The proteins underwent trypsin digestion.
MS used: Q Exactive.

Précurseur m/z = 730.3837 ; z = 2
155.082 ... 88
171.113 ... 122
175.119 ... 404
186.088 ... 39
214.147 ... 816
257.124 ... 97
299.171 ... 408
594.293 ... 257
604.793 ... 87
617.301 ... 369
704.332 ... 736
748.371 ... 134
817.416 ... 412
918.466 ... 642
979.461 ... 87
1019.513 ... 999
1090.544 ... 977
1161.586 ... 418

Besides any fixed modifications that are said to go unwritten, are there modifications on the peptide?
No, none.

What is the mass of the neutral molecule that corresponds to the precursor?
It comes to 1458.753 Da, via (m/z − 1.00728) × 2.

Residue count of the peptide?
Residues: 15.

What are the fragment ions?
175.119,y1
617.301,y6
704.332,y7
817.416,y8
918.466,y9
1019.513,y10
1090.544,y11
1161.586,y12
171.113,b2
299.171,b3
186.088,GQ internal
257.124,GQA internal

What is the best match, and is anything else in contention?
LGQAATTLSGGEAQR
Confidence: near certain

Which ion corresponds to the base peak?
m/z 1019.513 represents y10, namely the last 10 residues (TTLSGGEAQR), charge 1+.

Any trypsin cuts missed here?
Zero.

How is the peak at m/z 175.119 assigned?
At m/z 175.119: y1, corresponding to the last residue (R), charge 1+.

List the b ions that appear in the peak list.
b2 and b3.